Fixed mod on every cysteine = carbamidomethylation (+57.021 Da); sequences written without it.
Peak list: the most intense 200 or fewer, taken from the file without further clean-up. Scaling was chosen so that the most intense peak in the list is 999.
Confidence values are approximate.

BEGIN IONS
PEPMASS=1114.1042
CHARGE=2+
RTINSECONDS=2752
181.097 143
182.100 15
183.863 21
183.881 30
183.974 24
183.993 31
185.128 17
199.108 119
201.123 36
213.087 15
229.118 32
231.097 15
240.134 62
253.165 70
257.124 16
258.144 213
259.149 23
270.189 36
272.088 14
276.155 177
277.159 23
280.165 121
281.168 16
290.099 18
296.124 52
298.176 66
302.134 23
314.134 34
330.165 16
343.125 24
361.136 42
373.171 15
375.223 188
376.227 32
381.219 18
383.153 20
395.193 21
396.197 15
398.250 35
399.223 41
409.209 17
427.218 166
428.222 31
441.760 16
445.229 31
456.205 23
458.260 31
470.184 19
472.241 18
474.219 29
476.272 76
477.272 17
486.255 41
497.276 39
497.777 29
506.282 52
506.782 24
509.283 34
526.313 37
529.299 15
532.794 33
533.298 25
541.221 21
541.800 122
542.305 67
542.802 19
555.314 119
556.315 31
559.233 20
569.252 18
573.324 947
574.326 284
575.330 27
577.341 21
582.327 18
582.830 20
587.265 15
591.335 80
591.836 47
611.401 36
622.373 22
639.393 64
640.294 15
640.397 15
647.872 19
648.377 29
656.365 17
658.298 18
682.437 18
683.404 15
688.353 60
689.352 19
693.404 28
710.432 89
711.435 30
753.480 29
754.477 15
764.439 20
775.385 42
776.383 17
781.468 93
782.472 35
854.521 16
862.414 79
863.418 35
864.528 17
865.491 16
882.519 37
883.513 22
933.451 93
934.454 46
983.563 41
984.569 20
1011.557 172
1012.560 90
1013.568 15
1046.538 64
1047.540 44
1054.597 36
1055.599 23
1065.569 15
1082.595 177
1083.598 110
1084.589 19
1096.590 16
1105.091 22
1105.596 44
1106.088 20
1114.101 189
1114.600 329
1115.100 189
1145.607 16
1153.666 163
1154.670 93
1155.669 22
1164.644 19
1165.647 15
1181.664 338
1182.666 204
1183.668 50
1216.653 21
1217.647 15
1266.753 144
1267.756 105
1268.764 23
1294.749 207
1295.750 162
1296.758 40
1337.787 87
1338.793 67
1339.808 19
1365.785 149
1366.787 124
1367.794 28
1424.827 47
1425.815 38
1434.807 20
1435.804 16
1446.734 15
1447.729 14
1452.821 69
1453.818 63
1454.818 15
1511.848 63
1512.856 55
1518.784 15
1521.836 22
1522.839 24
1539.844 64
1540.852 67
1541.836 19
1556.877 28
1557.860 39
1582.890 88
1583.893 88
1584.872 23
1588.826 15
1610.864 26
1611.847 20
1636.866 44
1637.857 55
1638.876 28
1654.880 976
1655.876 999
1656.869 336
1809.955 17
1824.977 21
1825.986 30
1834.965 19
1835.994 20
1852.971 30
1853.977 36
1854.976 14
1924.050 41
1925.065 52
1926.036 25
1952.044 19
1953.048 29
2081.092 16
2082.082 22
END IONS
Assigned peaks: 181.097 -> int. PT-18; 182.100 -> int. PT-18 M+1; 185.128 -> int. LA; 199.108 -> int. PT; 201.123 -> int. TV; 213.087 -> int. DP; 229.118 -> int. VE; 231.097 -> int. TE; 253.165 -> b2-17; 257.124 -> int. QQ; 258.144 -> y2-18; 259.149 -> y2-18 M+1; 270.189 -> b2; 272.088 -> int. SSD-18; 276.155 -> y2; 277.159 -> y2 M+1; 280.165 -> int. PTV-18; 281.168 -> int. PTV-18 M+1; 290.099 -> int. SSD; 296.124 -> int. DPT-18; 298.176 -> int. PTV; 302.134 -> int. ATE; 314.134 -> int. DPT; 330.165 -> int. TVE; 361.136 -> int. ASSD; 373.171 -> int. AATE; 375.223 -> y3; 376.227 -> y3 M+1; 398.250 -> b3; 427.218 -> int. PTVE; 428.222 -> int. PTVE M+1; 458.260 -> y4-18; 476.272 -> y4; 477.272 -> y4 M+1; 509.283 -> b4-17; 526.313 -> b4; 532.794 -> b10-18^2; 533.298 -> b10-18^2 M+1; 541.800 -> b10^2; 542.305 -> b10^2 M+1; 542.802 -> b10^2 M+2; 555.314 -> y5-18; 556.315 -> y5-18 M+1; 573.324 -> y5; 574.326 -> y5 M+1; 575.330 -> y5 M+2; 582.327 -> b11-18^2; 582.830 -> b11-18^2 M+1; 591.335 -> b11^2; 591.836 -> b11^2 M+1; 611.401 -> a5; 622.373 -> b5-17; 639.393 -> b5; 640.397 -> b5 M+1; 647.872 -> b12^2; 648.377 -> b12^2 M+1; 682.437 -> a6; 688.353 -> y6; 689.352 -> y6 M+1; 693.404 -> b6-17; 710.432 -> b6; 711.435 -> b6 M+1; 764.439 -> b7-17; 775.385 -> y7; 776.383 -> y7 M+1; 781.468 -> b7; 782.472 -> b7 M+1; 854.521 -> a8; 862.414 -> y8; 863.418 -> y8 M+1; 865.491 -> b8-17; 882.519 -> b8; 933.451 -> y9; 934.454 -> y9 M+1; 983.563 -> a9; 984.569 -> a9 M+1; 1011.557 -> b9; 1012.560 -> b9 M+1; 1013.568 -> b9 M+2; 1046.538 -> y10; 1047.540 -> y10 M+1; 1054.597 -> a10; 1055.599 -> a10 M+1; 1065.569 -> b10-17; 1082.595 -> b10; 1083.598 -> b10 M+1; 1105.091 -> p-18^2; 1105.596 -> p-17^2; 1106.088 -> p-17^2 M+1; 1114.101 -> p^2; 1114.600 -> p^2 M+1; 1115.100 -> p^2 M+2; 1145.607 -> y11; 1153.666 -> a11; 1154.670 -> a11 M+1; 1155.669 -> a11 M+2; 1164.644 -> b11-17; 1165.647 -> b11-17 M+1; 1181.664 -> b11; 1182.666 -> b11 M+1; 1183.668 -> b11 M+2; 1216.653 -> y12; 1217.647 -> y12 M+1; 1266.753 -> a12; 1267.756 -> a12 M+1; 1268.764 -> a12 M+2; 1294.749 -> b12; 1295.750 -> b12 M+1; 1296.758 -> b12 M+2; 1337.787 -> a13; 1338.793 -> a13 M+1; 1365.785 -> b13; 1366.787 -> b13 M+1; 1367.794 -> b13 M+2; 1424.827 -> a14; 1434.807 -> b14-18; 1435.804 -> b14-18 M+1; 1446.734 -> y14; 1447.729 -> y14 M+1; 1452.821 -> b14; 1453.818 -> b14 M+1; 1454.818 -> b14 M+2; 1511.848 -> a15; 1512.856 -> a15 M+1; 1521.836 -> b15-18; 1522.839 -> b15-18 M+1; 1539.844 -> b15; 1540.852 -> b15 M+1; 1636.866 -> b16-18; 1637.857 -> b16-17; 1654.880 -> b16; 1655.876 -> b16 M+1; 1656.869 -> b16 M+2; 1824.977 -> a18; 1825.986 -> a18 M+1; 1834.965 -> b18-18; 1852.971 -> b18; 1853.977 -> b18 M+1; 1854.976 -> b18 M+2; 1924.050 -> a19; 1925.065 -> a19 M+1; 1952.044 -> b19; 1953.048 -> b19 M+1; 2081.092 -> b20; 2082.082 -> b20 M+1
Proposed peptide: LRQQLAATEAVIASSDPTVEK
Confidence: very strong
Other possibilities: nothing close
Formula: C95H163N27O34; Theoretical neutral mass: 2226.1856 Da; Precursor mass error: +3.7 ppm; Matched intensity: 89%; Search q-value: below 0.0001; Order taken from the database: L1-R2

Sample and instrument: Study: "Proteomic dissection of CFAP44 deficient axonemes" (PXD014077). The material is from Leishmania mexicana MHOM/GT/2001/U1103. Experimental condition: strain: MHOM/GT/2001/U1103 Cas9 T7; material: flagellar skeletons (axonemes) of promastigotes; genotype: parental (Cas9 T7); extract: detergent- and salt-insoluble flagellar skeleton fraction. The protease used was trypsin. Precursors were fragmented using HCD; instrument: Q Exactive.